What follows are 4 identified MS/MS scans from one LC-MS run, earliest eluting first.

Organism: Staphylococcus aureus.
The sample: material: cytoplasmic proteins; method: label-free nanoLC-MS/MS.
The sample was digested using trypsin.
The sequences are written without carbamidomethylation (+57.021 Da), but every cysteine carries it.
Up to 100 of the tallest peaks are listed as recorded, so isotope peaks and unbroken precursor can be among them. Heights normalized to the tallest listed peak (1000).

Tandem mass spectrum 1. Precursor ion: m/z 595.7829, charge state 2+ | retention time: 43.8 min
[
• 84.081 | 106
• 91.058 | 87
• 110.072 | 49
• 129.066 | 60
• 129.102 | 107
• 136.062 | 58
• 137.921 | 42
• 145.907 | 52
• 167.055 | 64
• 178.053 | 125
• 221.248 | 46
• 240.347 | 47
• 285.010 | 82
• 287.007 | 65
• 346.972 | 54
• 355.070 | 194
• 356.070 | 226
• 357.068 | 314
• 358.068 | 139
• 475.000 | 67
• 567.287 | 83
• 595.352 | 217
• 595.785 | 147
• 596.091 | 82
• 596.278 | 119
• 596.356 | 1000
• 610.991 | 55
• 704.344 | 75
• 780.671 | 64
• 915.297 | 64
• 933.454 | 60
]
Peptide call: GAEASAHAYASR, 0.90
Share of listed intensity explained: 12%
Fragment assignments: 110.07 -> immonium H, 129.07 -> b2, 567.29 -> y5, 595.79 -> precursor 2+, 704.34 -> y6, 933.45 -> y9

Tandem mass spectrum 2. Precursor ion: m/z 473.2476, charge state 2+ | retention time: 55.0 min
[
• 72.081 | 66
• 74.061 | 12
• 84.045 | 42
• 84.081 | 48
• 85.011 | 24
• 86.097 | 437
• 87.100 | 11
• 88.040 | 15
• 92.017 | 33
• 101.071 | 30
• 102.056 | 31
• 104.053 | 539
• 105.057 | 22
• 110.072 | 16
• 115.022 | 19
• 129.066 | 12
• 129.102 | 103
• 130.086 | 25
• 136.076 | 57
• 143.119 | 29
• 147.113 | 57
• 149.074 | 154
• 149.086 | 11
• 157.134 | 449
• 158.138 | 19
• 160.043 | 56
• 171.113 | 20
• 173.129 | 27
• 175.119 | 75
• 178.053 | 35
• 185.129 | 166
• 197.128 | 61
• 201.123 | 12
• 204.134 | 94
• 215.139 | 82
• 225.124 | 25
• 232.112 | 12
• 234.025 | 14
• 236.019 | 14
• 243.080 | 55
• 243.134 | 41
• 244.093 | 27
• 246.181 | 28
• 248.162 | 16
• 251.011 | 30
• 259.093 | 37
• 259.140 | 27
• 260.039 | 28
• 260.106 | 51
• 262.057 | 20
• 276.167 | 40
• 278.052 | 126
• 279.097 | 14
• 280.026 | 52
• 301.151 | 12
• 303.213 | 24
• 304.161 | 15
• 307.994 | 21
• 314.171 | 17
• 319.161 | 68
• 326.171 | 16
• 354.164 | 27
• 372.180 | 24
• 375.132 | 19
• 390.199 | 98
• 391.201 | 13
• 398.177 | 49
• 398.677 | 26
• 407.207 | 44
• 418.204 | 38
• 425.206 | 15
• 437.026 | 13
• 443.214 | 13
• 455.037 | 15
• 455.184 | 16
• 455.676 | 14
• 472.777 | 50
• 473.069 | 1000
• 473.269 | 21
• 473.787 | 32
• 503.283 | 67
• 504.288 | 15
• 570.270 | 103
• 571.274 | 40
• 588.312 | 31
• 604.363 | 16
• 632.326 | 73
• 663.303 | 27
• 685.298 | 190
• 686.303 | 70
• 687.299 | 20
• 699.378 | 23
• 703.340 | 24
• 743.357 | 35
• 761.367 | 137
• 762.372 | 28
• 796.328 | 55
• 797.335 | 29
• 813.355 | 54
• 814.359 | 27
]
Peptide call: ALEEIADGK, 0.99
Share of listed intensity explained: 34%
Fragment assignments: 84.05 -> immonium E-H2O, 84.08 -> immonium K-NH3, 86.10 -> immonium L/I, 87.10 -> immonium L/I 13C, 88.04 -> immonium D, 102.06 -> immonium E, 129.10 -> y1-H2O, 130.09 -> y1-NH3, 147.11 -> y1, 157.13 -> a2, 158.14 -> a2 13C, 185.13 -> b2, 204.13 -> y2, 244.09 -> ADG internal, 301.15 -> y3-H2O, 314.17 -> b3, 319.16 -> y3, 372.18 -> y7-H2O 2+, 390.20 -> y4, 391.20 -> y4 13C, 425.21 -> b4-H2O, 443.21 -> b4, 503.28 -> y5, 504.29 -> y5 13C, 632.33 -> y6, 743.36 -> y7-H2O, 761.37 -> y7, 762.37 -> y7 13C

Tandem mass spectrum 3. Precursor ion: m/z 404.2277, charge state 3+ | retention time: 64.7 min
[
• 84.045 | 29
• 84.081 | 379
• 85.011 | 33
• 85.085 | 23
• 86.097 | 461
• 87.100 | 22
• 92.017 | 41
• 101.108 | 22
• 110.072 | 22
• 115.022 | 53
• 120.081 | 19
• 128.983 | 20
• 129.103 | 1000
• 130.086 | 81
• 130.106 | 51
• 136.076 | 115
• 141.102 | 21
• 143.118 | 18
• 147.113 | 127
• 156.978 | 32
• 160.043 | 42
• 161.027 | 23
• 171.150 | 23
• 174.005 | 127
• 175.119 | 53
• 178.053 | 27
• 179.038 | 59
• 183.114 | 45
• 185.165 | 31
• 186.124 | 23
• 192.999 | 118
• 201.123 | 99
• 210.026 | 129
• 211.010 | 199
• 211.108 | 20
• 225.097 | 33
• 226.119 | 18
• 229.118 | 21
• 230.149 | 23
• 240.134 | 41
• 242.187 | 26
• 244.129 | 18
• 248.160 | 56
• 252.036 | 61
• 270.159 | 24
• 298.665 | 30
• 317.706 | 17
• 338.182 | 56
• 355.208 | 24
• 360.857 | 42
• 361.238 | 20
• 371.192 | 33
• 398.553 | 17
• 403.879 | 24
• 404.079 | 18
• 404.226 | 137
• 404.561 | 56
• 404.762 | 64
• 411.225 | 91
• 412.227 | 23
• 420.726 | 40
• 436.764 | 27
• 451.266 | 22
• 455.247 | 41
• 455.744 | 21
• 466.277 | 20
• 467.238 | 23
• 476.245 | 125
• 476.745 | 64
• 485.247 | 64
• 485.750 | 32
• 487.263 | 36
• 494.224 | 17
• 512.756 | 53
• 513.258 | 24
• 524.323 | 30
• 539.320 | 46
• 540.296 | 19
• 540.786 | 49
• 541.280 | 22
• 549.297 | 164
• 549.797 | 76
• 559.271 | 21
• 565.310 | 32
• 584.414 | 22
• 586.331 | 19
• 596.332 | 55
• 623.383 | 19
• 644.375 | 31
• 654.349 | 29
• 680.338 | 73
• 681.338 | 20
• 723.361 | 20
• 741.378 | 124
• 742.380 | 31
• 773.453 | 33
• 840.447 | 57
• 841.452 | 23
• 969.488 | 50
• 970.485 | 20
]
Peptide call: LKEVSDKYTK, 0.99
Share of listed intensity explained: 61%
Fragment assignments: 84.05 -> immonium E-H2O, 84.08 -> immonium K-NH3, 85.09 -> immonium K-NH3 13C, 86.10 -> immonium L/I, 87.10 -> immonium L/I 13C, 101.11 -> immonium K, 129.10 -> y1-H2O, 130.09 -> y1-NH3, 130.11 -> y1-H2O 13C, 136.08 -> immonium Y, 147.11 -> y1, 230.15 -> y2-H2O, 242.19 -> b2, 248.16 -> y2, 371.19 -> y6 2+, 398.55 -> precursor-NH3 3+, 404.23 -> precursor 3+, 404.56 -> precursor 3+ 13C, 411.23 -> y3, 412.23 -> y3 13C, 420.73 -> y7 2+, 476.25 -> y8-H2O 2+, 476.75 -> y8-H2O 2+ 13C, 485.25 -> y8 2+, 485.75 -> y8 2+ 13C, 494.22 -> SDKY internal, 539.32 -> y4, 540.79 -> y9-NH3 2+, 549.30 -> y9 2+, 549.80 -> y9 2+ 13C, 654.35 -> y5, 723.36 -> y6-H2O, 741.38 -> y6, 742.38 -> y6 13C, 840.45 -> y7, 841.45 -> y7 13C, 969.49 -> y8, 970.49 -> y8 13C

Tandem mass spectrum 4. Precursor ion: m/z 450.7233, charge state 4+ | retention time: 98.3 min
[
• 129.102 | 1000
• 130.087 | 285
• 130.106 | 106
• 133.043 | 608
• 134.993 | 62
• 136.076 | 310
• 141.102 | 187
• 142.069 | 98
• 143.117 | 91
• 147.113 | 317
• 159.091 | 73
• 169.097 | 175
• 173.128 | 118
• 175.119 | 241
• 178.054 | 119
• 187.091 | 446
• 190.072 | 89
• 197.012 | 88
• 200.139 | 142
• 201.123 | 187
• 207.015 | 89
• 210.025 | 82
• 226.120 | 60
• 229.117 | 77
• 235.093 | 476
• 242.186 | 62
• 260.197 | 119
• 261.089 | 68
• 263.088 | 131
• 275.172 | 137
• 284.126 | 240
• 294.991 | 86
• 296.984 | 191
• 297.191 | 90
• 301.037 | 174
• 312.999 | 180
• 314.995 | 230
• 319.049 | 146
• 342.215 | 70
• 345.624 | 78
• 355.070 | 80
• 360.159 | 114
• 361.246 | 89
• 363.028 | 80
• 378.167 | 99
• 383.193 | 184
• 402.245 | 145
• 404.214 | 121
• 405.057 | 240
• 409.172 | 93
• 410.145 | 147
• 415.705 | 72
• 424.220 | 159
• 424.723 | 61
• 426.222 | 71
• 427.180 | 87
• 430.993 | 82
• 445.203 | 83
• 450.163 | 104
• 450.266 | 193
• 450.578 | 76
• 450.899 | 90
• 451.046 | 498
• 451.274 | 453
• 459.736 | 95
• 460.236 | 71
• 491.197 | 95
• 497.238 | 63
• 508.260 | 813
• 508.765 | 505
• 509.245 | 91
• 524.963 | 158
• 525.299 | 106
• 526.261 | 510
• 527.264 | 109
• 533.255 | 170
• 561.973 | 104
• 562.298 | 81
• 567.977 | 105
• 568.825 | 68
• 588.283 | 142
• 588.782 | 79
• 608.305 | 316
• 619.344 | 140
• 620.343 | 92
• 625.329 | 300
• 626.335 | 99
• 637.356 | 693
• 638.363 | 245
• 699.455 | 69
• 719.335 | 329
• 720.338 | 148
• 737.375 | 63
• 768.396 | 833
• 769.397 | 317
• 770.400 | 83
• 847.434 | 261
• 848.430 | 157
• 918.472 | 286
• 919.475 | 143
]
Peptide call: KNPGEVCPAKWEEGAK, 0.99
Share of listed intensity explained: 45%
Fragment assignments: 129.10 -> y1-H2O, 130.09 -> y1-NH3, 130.11 -> y1-H2O 13C, 133.04 -> immonium C(cam), 147.11 -> y1, 159.09 -> immonium W, 200.14 -> y2-H2O, 201.12 -> y2-NH3, 226.12 -> b2-NH3, 275.17 -> y3, 284.13 -> PGE internal, 297.19 -> PAK internal, 383.19 -> PGEV internal, 404.21 -> y4, 415.71 -> y7-NH3 2+, 424.22 -> y7 2+, 424.72 -> y7 2+ 13C, 459.74 -> y8 2+, 460.24 -> y8 2+ 13C, 508.26 -> y9 2+, 508.77 -> y9 2+ 13C, 509.25 -> b13 3+, 526.26 -> b5, 527.26 -> b5 13C, 533.26 -> y5, 588.28 -> y10 2+, 588.78 -> y10 2+ 13C, 608.31 -> b6-NH3, 625.33 -> b6, 626.34 -> b6 13C, 719.34 -> y6, 720.34 -> y6 13C, 847.43 -> y7, 848.43 -> y7 13C, 918.47 -> y8, 919.48 -> y8 13C